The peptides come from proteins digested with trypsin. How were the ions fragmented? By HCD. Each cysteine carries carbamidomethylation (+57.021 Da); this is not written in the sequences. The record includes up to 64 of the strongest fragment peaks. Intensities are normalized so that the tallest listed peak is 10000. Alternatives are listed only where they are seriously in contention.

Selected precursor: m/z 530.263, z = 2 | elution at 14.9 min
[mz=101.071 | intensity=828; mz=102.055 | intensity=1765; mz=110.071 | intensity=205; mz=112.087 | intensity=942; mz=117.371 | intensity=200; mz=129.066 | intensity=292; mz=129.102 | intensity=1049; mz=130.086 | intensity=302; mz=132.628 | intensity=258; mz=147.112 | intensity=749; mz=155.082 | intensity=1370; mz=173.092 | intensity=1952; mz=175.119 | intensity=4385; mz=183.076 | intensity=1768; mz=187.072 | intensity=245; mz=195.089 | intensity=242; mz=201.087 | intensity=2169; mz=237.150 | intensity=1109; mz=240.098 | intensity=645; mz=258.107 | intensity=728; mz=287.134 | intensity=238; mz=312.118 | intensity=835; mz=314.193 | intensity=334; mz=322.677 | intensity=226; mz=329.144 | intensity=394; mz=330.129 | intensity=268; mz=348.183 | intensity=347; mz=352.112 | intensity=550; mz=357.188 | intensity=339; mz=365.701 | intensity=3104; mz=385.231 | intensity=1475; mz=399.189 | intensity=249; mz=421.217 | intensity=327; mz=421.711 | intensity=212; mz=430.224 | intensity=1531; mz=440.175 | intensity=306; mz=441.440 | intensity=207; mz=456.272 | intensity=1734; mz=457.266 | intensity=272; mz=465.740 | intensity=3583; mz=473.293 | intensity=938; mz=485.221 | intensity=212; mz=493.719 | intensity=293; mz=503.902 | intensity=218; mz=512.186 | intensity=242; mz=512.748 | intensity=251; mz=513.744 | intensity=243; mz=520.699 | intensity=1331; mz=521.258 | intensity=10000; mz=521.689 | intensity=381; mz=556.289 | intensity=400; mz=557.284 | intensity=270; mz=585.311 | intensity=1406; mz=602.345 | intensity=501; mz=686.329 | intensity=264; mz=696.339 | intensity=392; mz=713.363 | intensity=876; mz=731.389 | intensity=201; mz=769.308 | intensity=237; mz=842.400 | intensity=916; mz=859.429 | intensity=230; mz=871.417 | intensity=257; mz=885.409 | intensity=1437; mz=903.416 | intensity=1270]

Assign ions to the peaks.
521.258	precursor-H2O++
175.119	y1
465.740	y8++
365.701	y6++
201.087	b2
173.092	a2
183.076	b2-H2O
102.055	a1
456.272	y4-NH3
430.224	y7++
385.231	y3-NH3
885.409	b8
585.311	y5-NH3
237.150	y4++
112.087	Imm-R-NH3
473.293	y4
842.400	y7-NH3
713.363	y6-NH3
312.118	b3-H2O
101.071	Imm-Q
258.107	EQ internal
240.098	EQ-H2O internal
602.345	y5
329.144	AEQ internal
357.188	y6-NH3++
314.193	y2-NH3
421.217	y7-H2O++
440.175	b4-H2O
330.129	b3
859.429	y7
421.711	y7-NH3++

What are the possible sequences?
EAEQEAARR (confidence 0.99)

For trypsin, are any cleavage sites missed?
1, namely after R8.

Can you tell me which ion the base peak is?
m/z 521.258 is due to precursor-H2O++, that is, the whole peptide after loss of water.

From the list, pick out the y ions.
y1, y4, y5, y6, y7 and y8.